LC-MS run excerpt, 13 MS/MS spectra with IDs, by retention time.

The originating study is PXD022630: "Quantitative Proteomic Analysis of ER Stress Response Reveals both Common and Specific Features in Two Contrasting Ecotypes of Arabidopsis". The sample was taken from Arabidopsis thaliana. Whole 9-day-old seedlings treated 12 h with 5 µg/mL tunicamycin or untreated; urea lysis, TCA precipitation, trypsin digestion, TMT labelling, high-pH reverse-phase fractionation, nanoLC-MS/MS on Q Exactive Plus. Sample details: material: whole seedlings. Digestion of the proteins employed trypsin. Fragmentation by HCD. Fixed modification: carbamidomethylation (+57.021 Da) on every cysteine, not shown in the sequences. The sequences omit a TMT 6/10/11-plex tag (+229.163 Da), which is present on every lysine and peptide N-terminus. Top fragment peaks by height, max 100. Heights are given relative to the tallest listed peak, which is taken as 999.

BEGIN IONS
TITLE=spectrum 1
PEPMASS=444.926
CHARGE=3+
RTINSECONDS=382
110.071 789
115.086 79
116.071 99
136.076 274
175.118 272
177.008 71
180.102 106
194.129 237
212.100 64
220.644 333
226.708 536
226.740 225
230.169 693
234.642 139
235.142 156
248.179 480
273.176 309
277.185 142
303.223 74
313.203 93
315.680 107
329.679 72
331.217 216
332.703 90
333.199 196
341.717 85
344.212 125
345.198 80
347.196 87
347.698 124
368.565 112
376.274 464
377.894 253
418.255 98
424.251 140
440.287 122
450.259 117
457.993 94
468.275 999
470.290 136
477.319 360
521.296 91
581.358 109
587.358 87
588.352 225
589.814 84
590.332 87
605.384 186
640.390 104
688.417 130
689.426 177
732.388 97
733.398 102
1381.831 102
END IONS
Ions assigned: 376.274: y1, 477.319: y2, 605.384: y3, 331.217: b1, 468.275: b2, 234.642: b2++, 581.358: b3, 588.352: y3-NH3, 688.417: y4-CH4SO, 424.251: y5-H2O++, 303.223: a1, 110.071: Imm-H, 230.169: cleaved tag
Sequence: THIM(ox)QTK - 99%

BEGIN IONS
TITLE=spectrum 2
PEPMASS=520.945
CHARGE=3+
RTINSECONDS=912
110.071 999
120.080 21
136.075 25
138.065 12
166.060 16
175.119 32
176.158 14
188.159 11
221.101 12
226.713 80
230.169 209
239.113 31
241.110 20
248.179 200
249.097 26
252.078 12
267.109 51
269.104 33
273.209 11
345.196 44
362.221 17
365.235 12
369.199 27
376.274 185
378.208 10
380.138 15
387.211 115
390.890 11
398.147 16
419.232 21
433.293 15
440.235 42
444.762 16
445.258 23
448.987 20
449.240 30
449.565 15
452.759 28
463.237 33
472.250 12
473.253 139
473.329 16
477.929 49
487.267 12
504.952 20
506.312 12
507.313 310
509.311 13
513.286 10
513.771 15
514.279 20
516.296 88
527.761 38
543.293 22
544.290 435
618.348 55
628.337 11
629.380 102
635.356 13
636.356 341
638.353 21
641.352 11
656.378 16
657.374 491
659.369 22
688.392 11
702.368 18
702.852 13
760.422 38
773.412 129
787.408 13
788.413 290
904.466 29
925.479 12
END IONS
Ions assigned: 376.274: y1, 507.313: y2, 636.356: y3, 773.412: y4, 387.211: y4++, 345.196: b1, 473.253: b2, 544.290: b3, 657.374: b4, 788.413: b5, 925.479: b6, 463.237: b6++, 527.761: b7++, 618.348: y3-H2O, 378.208: y4-H2O++, 445.258: a2, 516.296: a3, 629.380: a4, 760.422: a5, 239.113: HE-CO internal, 241.110: MH-CO internal, 249.097: HE-H2O internal, 267.109: HE internal, 269.104: MH internal, 380.138: MHE-H2O internal, 398.147: MHE internal, 110.071: Imm-H, 230.169: cleaved tag
Sequence: DQALMHEMK - 99%

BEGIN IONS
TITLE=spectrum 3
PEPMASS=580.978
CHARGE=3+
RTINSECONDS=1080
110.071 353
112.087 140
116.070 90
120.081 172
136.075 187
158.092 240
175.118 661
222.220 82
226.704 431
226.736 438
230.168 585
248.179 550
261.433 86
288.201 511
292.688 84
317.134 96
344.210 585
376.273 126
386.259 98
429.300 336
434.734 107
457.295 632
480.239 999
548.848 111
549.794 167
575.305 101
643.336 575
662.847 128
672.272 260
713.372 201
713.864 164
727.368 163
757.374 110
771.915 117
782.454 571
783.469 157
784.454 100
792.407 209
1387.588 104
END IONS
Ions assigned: 175.118: y1, 288.201: y2, 643.336: y5, 480.239: y7++, 344.210: b1, 457.295: b2, 782.454: b5, 549.794: b7++, 662.847: b9++, 727.368: b10++, 158.092: y1-NH3, 429.300: a2, 575.305: p-NH3+++, 317.134: CR internal, 112.087: Imm-R-NH3, 230.168: cleaved tag, 783.469: b5 isotope
Sequence: NIPLDCRPEELR - 99%

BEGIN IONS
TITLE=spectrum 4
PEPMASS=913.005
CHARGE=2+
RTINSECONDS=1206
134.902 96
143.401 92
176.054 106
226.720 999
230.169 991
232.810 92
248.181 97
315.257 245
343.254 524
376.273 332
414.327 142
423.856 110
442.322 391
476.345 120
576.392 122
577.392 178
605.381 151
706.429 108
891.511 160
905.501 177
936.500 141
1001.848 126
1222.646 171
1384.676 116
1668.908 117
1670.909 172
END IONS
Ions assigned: 376.273: y1, 576.392: y3, 343.254: b1, 442.322: b2, 605.381: b3, 706.429: b4, 315.257: a1, 414.327: a2, 577.392: a3, 230.169: cleaved tag
Sequence: LVYTNDQGETVK - 99%

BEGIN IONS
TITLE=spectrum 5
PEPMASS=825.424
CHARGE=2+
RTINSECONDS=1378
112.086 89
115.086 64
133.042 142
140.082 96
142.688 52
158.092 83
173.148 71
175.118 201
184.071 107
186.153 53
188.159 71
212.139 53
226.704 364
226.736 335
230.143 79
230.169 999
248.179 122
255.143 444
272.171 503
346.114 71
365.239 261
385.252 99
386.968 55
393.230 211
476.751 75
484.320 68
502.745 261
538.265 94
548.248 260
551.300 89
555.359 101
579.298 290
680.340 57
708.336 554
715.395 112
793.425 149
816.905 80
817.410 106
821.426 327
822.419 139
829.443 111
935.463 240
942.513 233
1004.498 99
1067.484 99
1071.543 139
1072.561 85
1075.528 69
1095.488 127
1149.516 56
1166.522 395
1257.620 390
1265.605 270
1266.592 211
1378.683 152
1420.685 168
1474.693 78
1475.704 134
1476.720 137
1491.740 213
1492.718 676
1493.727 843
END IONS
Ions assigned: 175.118: y1, 272.171: y2, 385.252: y3, 484.320: y4, 555.359: y5, 715.395: y6, 829.443: y7, 942.513: y8, 1071.543: y9, 1257.620: y11, 393.230: b1, 579.298: b3, 708.336: b4, 821.426: b5, 935.463: b6, 1095.488: b7, 1166.522: b8, 1265.605: b9, 1378.683: b10, 1475.704: b11, 158.092: y1-NH3, 255.143: y2-NH3, 1149.516: b8-NH3, 365.239: a1, 551.300: a3, 680.340: a4, 793.425: a5, 1067.484: a7, 816.905: p-NH3++, 346.114: NCA internal, 112.086: Imm-R-NH3, 133.042: Imm-C(cam), 230.169: cleaved tag, 817.410: p-NH3++ isotope, 822.419: b5 isotope, 1072.561: y9 isotope, 1266.592: b9 isotope, 1476.720: b11 isotope
Sequence: YGEEINCAVIPR - 99%

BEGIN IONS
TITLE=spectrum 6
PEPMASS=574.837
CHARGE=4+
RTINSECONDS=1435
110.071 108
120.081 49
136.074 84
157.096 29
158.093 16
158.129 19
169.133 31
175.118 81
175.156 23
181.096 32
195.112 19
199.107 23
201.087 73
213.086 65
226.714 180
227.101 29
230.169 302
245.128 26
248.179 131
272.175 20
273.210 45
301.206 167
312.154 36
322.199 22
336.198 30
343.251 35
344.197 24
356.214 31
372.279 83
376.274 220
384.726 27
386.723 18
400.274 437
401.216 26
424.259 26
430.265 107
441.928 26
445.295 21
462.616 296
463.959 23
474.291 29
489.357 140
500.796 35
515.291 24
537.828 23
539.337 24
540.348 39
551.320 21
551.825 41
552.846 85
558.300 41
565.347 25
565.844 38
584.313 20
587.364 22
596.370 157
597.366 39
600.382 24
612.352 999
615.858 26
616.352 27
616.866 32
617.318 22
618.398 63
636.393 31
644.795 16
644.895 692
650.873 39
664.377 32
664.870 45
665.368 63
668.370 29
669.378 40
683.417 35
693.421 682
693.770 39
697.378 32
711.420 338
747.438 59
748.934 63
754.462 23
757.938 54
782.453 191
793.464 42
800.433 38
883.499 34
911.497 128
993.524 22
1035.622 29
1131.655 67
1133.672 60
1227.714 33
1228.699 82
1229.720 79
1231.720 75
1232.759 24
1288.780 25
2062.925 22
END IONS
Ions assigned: 376.274: y1, 489.357: y2, 618.398: y3, 747.438: y4, 596.370: y6++, 1288.780: y7, 644.895: y7++, 430.265: y7+++, 693.421: y8++, 462.616: y8+++, 757.938: y9++, 793.464: y10++, 301.206: b1, 400.274: b2, 612.352: b4, 711.420: b5, 782.453: b6, 911.497: b7, 600.382: y3-H2O, 587.364: y6-H2O++, 748.934: y9-H2O++, 273.210: a1, 372.279: a2, 683.417: a5, 754.462: a6, 883.499: a7, 195.112: PP internal, 199.107: EP-CO internal, 201.087: AE internal, 213.086: PD internal, 227.101: EP internal, 312.154: VPD internal, 445.295: SK internal, 616.352: KEE internal, 800.433: PSKEE internal, 230.169: cleaved tag
Sequence: AVPDVAEPPSKEELK - 99%

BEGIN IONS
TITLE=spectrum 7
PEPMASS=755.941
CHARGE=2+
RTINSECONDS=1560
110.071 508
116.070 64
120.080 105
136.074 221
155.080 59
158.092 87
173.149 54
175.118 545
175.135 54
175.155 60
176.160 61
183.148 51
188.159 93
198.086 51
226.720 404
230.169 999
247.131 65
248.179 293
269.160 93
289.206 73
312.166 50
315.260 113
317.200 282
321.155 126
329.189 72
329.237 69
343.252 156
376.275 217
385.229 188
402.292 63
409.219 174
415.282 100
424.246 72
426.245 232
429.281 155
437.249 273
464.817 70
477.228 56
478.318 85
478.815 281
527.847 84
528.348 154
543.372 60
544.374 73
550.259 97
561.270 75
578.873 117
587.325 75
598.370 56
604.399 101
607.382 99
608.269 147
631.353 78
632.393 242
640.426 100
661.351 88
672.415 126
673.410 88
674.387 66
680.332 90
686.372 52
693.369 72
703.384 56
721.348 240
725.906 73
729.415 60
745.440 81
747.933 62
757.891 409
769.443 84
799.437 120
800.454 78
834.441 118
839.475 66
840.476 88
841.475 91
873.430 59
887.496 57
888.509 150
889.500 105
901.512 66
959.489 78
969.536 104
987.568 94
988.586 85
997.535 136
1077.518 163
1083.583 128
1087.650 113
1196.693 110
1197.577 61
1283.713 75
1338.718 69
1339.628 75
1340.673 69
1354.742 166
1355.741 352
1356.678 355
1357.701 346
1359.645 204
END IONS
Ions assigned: 175.118: y1, 329.189: y3, 426.245: y4, 839.475: y9, 317.200: b1, 543.372: b3, 672.415: b4, 800.454: b6, 887.496: b7, 158.092: y1-NH3, 312.166: y3-NH3, 409.219: y4-NH3, 289.206: a1, 402.292: a2, 230.169: cleaved tag, 673.410: b4 isotope
Sequence: SILEAGSVVPPGR - 90%

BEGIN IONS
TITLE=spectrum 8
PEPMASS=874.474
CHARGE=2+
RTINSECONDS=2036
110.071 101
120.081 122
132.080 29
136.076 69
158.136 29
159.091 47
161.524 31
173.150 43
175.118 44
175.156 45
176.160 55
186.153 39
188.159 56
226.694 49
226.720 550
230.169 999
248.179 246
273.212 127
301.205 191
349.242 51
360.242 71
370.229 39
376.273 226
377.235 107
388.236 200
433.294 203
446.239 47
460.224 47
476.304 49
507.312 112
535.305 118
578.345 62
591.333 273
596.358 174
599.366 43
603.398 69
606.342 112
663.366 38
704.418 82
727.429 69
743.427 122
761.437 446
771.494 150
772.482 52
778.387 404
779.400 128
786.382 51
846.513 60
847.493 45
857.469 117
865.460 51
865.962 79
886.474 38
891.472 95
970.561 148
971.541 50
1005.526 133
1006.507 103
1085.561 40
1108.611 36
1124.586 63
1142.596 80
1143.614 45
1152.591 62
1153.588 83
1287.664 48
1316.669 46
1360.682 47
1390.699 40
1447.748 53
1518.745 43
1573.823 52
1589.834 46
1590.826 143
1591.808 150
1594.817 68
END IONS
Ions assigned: 376.273: y1, 433.294: y2, 596.358: y3, 743.427: y4, 857.469: y5, 970.561: y6, 1085.561: y7, 1142.596: y8, 1360.682: y10, 1447.748: y11, 301.205: b1, 388.236: b2, 535.305: b3, 606.342: b4, 663.366: b5, 778.387: b6, 891.472: b7, 1005.526: b8, 1152.591: b9, 578.345: y3-H2O, 1124.586: y8-H2O, 370.229: b2-H2O, 273.212: a1, 360.242: a2, 507.312: a3, 865.460: p-H2O++, 865.962: p-NH3++, 120.081: Imm-F, 136.076: Imm-Y, 230.169: cleaved tag, 779.400: b6 isotope, 1143.614: y8 isotope, 1153.588: b9 isotope
Sequence: ASFAGDLNFYGK - 99%

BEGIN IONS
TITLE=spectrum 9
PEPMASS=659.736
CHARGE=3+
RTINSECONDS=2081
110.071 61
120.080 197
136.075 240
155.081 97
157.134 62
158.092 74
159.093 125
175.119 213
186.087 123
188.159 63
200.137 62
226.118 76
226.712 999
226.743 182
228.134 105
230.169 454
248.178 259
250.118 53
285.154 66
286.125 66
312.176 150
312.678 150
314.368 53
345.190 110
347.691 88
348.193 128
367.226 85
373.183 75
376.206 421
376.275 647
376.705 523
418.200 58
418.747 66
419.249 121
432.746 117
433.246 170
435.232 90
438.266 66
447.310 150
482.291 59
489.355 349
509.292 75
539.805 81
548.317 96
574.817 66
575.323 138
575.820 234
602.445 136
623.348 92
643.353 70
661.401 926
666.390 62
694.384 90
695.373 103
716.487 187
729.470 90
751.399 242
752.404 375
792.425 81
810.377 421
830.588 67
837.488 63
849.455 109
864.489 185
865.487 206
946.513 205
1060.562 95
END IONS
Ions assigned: 376.275: y1, 489.355: y2, 602.445: y3, 716.487: y4, 367.226: b1, 438.266: b2, 509.292: b3, 623.348: b4, 312.176: b4++, 694.384: b5, 347.691: b5++, 751.399: b6, 376.206: b6++, 864.489: b7, 432.746: b7++, 482.291: b8++, 574.817: b10++, 946.513: b8-NH3, 1060.562: b9-NH3, 666.390: a5, 285.154: VNA internal, 110.071: Imm-H, 230.169: cleaved tag, 865.487: b7 isotope
Sequence: HAANAGLVNALNLIK - 99%

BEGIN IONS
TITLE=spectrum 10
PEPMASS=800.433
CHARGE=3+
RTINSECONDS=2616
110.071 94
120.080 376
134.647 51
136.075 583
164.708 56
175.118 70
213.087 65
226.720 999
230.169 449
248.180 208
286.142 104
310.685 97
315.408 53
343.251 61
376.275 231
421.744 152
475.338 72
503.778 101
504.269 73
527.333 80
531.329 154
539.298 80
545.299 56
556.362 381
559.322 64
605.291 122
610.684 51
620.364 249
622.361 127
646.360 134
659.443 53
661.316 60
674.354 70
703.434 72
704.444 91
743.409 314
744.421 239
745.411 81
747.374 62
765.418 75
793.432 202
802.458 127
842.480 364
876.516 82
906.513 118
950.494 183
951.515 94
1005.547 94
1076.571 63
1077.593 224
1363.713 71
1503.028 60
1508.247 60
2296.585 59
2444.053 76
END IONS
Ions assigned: 376.275: y1, 620.364: y3, 310.685: y3++, 531.329: b3, 743.409: b5, 842.480: b6, 1005.547: b7, 1076.571: b8, 556.362: y3-CH4SO, 703.434: y4-CH4SO, 286.142: IGD internal, 120.080: Imm-F, 136.075: Imm-Y, 230.169: cleaved tag, 744.421: b5 isotope
Sequence: TSLPDVYAIGDVATFPM(ox)K - 90%

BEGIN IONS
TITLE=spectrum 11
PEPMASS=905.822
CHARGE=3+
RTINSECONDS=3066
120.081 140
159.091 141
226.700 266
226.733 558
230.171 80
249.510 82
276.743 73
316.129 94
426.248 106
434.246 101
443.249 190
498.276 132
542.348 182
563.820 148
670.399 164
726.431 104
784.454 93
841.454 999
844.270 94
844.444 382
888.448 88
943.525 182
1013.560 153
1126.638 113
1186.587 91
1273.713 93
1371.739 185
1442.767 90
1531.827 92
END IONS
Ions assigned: 844.444: y8, 943.525: y9, 1371.739: y12, 1442.767: y13, 542.348: b4, 670.399: b5, 784.454: b6, 1013.560: b8, 1126.638: b9, 1273.713: b10, 120.081: Imm-F, 159.091: Imm-W, 230.171: cleaved tag
Sequence: GIAAQNTQLFAWEIVPVEVSTGR - 90%

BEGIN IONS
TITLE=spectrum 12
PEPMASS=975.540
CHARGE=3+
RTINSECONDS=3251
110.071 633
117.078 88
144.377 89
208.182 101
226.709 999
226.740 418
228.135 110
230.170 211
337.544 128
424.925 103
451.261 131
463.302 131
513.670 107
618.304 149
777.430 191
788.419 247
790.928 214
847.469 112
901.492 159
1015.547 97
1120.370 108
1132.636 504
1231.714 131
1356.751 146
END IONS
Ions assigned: 463.302: y2, 1132.636: y9, 1231.714: y10, 618.304: b3, 788.419: b5, 901.492: b6, 1015.547: b7, 1356.751: b10, 790.928: b12++, 847.469: b13++, 228.135: LN internal, 110.071: Imm-H, 230.170: cleaved tag
Sequence: ICDGILNLLDSHLVPTASLAESK - 90%

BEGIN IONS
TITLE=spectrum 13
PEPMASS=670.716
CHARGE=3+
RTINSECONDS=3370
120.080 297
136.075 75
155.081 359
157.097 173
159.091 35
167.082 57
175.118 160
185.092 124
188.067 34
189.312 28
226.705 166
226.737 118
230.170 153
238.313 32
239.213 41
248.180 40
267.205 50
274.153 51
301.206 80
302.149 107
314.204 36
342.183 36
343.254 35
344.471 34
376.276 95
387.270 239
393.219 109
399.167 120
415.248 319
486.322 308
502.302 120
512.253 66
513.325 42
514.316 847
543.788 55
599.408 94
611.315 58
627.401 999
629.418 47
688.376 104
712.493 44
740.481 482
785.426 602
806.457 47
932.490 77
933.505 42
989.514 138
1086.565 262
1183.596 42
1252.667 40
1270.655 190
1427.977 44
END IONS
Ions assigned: 175.118: y1, 387.270: y3, 502.302: y4, 688.376: y5, 785.426: y6, 393.219: y6++, 932.490: y7, 989.514: y8, 1086.565: y9, 543.788: y9++, 1270.655: y11, 301.206: b1, 415.248: b2, 514.316: b3, 627.401: b4, 740.481: b5, 486.322: a3, 599.408: a4, 712.493: a5, 155.081: PG internal, 157.097: PS-CO internal, 167.082: PS-H2O internal, 185.092: PS internal, 302.149: PGF internal, 399.167: PWD internal, 512.253: PWDL internal, 611.315: PWDLV internal, 120.080: Imm-F, 159.091: Imm-W, 230.170: cleaved tag, 933.505: y7 isotope
Sequence: ANVLLPSPGFPWDLVR - 99%